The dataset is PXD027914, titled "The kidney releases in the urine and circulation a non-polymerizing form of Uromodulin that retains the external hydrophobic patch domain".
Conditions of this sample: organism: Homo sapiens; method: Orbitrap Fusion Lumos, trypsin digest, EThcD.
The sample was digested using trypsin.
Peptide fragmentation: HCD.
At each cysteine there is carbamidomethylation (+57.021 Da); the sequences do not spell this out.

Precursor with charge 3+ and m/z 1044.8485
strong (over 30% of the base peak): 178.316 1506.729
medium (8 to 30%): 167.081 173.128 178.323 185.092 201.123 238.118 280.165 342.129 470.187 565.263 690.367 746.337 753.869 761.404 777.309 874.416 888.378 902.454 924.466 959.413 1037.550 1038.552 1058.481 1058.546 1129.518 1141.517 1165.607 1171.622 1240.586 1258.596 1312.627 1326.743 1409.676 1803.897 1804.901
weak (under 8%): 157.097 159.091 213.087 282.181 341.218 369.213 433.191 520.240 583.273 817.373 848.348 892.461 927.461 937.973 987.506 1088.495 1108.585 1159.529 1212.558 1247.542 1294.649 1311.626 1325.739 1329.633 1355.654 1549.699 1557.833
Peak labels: 690.367: y(6), 761.404: y(7), 924.466: y(8), 1037.550: y(9), 1108.585: y(10), 1165.607: y(11), 1294.649: y(12), 1409.676: y(13), 1506.729: y(14), 753.869: y(14)++, 1803.897: y(17), 902.454: y(17)++, 937.973: y(18)++, 987.506: y(19)++, 201.123: b(2), 369.213: b(4), 1088.495: b(10), 1159.529: b(11), 1258.596: b(12), 1329.633: b(13), 280.165: b(3)-H2O, 1141.517: b(11)-H2O, 1240.586: b(12)-H2O, 1311.626: b(13)-H2O, 173.128: a(2), 341.218: a(4), 157.097: int PS-CO, 167.081: int PS-H2O, 185.092: int PS, 213.087: int PD, 282.181: int PAI, 342.129: int PDE, 470.187: int PDEGA, 583.273: int PDEGAL, 1038.552: y(9) 13C, 1312.627: b(13)-H2O 13C, 1804.901: y(17) 13C
Candidate: TVPAISTECEAVAPSIPDEGALYASLDDLK 0.99
Modified residues: only the fixed ones | Calculated monoisotopic mass: 3131.5220 Da | Mass error: +0.5 ppm | Share of listed intensity explained: 60% | Cleavages seen: 15 of 29 | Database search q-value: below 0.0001 | Observed mass: 3131.524 Da